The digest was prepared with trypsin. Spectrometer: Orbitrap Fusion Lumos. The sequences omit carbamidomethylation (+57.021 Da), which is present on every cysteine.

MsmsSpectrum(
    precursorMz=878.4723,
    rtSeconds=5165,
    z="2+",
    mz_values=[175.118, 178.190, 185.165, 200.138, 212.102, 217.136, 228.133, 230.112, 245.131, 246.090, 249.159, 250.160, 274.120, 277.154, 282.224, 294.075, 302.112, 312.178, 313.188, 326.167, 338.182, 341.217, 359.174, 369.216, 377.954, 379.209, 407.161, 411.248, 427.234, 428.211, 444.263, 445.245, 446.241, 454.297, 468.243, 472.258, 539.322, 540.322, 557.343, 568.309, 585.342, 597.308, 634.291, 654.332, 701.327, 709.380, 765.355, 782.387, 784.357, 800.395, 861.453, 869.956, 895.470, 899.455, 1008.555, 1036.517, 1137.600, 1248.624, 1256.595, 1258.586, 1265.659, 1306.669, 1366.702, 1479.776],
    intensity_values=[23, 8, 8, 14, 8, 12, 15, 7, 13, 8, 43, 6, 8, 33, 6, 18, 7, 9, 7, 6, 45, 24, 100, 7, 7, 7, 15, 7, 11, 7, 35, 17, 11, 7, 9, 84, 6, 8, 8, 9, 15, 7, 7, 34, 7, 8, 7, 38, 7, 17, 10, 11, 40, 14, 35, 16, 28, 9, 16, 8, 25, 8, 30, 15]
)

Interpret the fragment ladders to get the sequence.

The precursor ion (m/z 878.4723, charge 2+) has a neutral mass of 1754.930 Da.

In the y series, reading runs from the C-terminus and begins at water plus a proton (19.018):
y1 175.118: +156.100 = R
y2 312.178: +137.060 = H
y3 411.248: +99.070 = V
y 597.308: +186.060 = possibly W, or A + D, or E + G (order not shown)
y 654.332: +57.024 = G
y 782.387: +128.055 = Q
y 895.470: +113.083 = L/I
y 1008.555: +113.085 = L/I
y 1137.600: +129.045 = E
y 1265.659: +128.059 = Q
y 1366.702: +101.043 = T
y 1479.776: +113.074 = L/I
Last y ion to whole peptide (MH+): 276.16 = possibly L/I + Y (order not shown)

Reading, N- to C-terminus: [276.16]LTQELLQG[186.060]VHR (unresolved stretches are given as masses). Any L could be I.

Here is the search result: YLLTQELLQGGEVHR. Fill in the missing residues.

Gap 276.16 -> YL (276.147)
Gap 186.060 -> GE (186.064)
Whole peptide: calculated 1754.932 Da, measured 1754.930.

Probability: 99%
Identified fragments:
175.118 → y1
312.178 → y2
411.248 → y3
597.308 → y5
654.332 → y6
782.387 → y7
895.470 → y8
1008.555 → y9
1137.600 → y10
1265.659 → y11
1366.702 → y12
1479.776 → y13
277.154 → b2
765.355 → y7-NH3
1248.624 → y11-NH3
249.159 → a2
869.956 → parent-NH3++
Likely also present: VLSSLGYHVVTFDYR (2+, m/z 878.46): y2 338.182, y5 701.327, y6 800.395, y7 899.455, y8 1036.517, y10 1256.595